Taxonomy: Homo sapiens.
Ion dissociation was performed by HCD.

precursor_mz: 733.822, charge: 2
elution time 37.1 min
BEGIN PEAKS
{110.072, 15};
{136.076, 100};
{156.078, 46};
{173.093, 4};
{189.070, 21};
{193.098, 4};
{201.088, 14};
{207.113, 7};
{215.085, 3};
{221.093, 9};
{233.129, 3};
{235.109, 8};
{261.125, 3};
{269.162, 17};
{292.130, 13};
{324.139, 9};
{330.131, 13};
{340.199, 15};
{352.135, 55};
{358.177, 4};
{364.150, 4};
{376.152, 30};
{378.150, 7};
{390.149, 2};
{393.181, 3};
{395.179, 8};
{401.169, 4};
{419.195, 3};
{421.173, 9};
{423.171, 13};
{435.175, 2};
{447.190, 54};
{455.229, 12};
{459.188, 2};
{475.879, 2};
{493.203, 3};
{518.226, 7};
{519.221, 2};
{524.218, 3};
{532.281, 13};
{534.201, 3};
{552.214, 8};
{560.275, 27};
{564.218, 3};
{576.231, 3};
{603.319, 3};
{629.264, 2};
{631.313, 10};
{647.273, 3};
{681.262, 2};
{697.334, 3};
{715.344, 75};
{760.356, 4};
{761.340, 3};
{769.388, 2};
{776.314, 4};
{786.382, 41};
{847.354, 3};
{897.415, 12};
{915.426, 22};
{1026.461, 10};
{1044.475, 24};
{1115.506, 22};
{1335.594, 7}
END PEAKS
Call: MGYAEEAPYDAIH (prob. 0.99)
Molecular formula: C65H91N15O22S | Bonds covered: 11 of 12 | Protein's organism: Homo sapiens | Measured neutral mass: 1465.629 Da | Residues whose order the peaks leave open: P8-Y9
Fragment annotation: 156.078 y1; 269.162 y2; 340.199 y3; 455.229 y4; 715.344 y6; 358.177 y6(2+); 786.382 y7; 915.426 y8; 1044.475 y9; 1115.506 y10; 1335.594 y12; 189.070 b2; 352.135 b3; 423.171 b4; 552.214 b5; 681.262 b6; 697.334 y6-18; 897.415 y8-18; 1026.461 y9-18; 534.201 b5-18; 324.139 a3; 395.179 a4; 524.218 a5; 173.093 AE-28 internal; 193.098 GY-28 internal; 201.088 AE internal; 207.113 YA-28 internal; 221.093 GY internal; 233.129 PY-28 internal; 235.109 YA internal; 261.125 PY internal; 292.130 GYA internal; 330.131 AEE internal; 364.150 YAE internal; 376.152 PYD internal; 401.169 AEEA internal; 421.173 GYAE internal; 447.190 APYD internal; 560.275 PYDAI internal; 110.072 H immonium; 136.076 Y immonium